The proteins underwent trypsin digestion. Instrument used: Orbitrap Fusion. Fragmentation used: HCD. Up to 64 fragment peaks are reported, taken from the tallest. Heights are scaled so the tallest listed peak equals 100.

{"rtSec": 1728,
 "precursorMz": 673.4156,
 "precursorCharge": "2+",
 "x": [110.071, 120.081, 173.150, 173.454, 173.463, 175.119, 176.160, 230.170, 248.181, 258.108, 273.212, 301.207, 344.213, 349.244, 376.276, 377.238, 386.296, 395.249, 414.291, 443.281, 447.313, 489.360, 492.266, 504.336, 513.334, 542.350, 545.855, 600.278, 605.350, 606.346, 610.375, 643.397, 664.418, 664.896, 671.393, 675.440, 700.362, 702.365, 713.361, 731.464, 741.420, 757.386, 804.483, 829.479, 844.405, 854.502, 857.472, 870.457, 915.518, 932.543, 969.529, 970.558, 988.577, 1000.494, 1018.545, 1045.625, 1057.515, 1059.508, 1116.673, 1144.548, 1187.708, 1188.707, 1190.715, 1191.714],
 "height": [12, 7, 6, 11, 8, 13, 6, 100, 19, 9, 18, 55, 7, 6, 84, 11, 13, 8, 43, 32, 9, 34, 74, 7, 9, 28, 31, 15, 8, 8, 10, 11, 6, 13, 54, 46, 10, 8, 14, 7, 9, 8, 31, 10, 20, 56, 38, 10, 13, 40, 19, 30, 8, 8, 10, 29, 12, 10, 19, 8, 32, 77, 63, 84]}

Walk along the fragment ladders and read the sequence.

The precursor at m/z 673.4156 with charge 2+ has a neutral mass of 1344.817 Da.

From a start of water plus a proton (19.018), the y ions read from the C-terminal end:
y1 376.276: +357.258 = K(+229.16)
y2 489.360: +113.084 = L/I
y3 675.440: +186.080 = W
y4 804.483: +129.043 = E
y5 932.543: +128.060 = Q
y6 1045.625: +113.082 = L/I
MH+ minus the last y ion: 300.20 = A with the terminal +229.16

b series from the N-terminal end, starting value H+ (1.007):
b1 301.207: +300.200 = A with the terminal +229.16
b2 414.291: +113.084 = L/I
b3 542.350: +128.059 = Q
b4 671.393: +129.043 = E
b5 857.472: +186.079 = W
b6 970.558: +113.086 = L/I
Remaining mass between the last b ion and MH+ - H2O: 357.26 = K(+229.16)

The match is the peptide (tmt)-AIQEWLK(tmt). Its calculated mass is 1344.817 Da. Caveat: nothing in these steps tells L from I.

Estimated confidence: 99%
Explained peaks: {"376.276": "y1", "489.360": "y2", "675.440": "y3", "804.483": "y4", "932.543": "y5", "1045.625": "y6", "301.207": "b1", "414.291": "b2", "542.350": "b3", "671.393": "b4", "857.472": "b5", "970.558": "b6", "915.518": "y5-NH3", "273.212": "a1", "386.296": "a2", "643.397": "a4", "829.479": "a5", "664.896": "parent-NH3++", "230.170": "cleaved tag"}